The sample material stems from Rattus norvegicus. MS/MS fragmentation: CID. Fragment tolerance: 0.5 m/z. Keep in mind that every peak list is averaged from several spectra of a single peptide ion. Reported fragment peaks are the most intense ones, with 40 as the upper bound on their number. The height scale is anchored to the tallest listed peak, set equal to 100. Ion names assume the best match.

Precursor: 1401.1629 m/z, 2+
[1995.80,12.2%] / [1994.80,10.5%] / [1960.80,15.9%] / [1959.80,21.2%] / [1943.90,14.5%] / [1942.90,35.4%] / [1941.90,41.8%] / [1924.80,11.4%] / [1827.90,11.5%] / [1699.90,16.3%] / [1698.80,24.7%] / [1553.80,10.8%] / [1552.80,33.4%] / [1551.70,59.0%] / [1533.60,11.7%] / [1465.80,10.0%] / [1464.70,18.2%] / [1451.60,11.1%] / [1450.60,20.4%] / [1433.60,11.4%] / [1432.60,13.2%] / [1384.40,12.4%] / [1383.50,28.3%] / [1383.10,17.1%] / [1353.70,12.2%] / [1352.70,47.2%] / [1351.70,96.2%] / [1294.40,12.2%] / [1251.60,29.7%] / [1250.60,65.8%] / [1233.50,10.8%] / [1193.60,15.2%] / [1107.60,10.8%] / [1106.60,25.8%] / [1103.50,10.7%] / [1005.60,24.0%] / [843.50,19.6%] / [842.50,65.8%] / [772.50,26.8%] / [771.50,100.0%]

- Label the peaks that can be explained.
  771.50: y7; 842.50: y8 +A; 1005.60: y9 +Y; 1106.60: y10 +T; 1193.60: y11 +S; 1250.60: y12 +G; 1351.70: y13 +T; 1464.70: y14 +I; 1698.80: y16 +FS; 1827.90: y17 +E; 1941.90: y18 +N; 1294.40: y24^2+; 1103.50: b10; 1450.60: b13 +FSI; 1959.80: b18; 1233.50: b11-17; 1432.60: b13-18; 1533.60: b14-18; 1551.70: y15 or b14; 772.50: y7 isotope; 843.50: y8 isotope; 1107.60: y10 isotope; 1251.60: y12 isotope; 1352.70: y13 isotope; 1451.60: b13 isotope; 1465.80: y14 isotope; 1699.90: y16 isotope; 1942.90: y18 isotope; 1960.80: b18 isotope

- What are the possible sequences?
  VDGDIC(cam)SLNEFSITGSTYAPEGEVLK [very high]

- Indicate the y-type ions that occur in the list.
  y7, y8, y9, y10, y11, y12, y13, y14, y16, y17, y18 and y24.

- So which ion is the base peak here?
  m/z 771.50 = y7; the last 7 residues (PEGEVLK), charge 1+.

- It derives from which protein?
  Sarcoplasmic/endoplasmic reticulum calcium ATPase 1 (Atp2a1, Q64578), residues 372 to 397.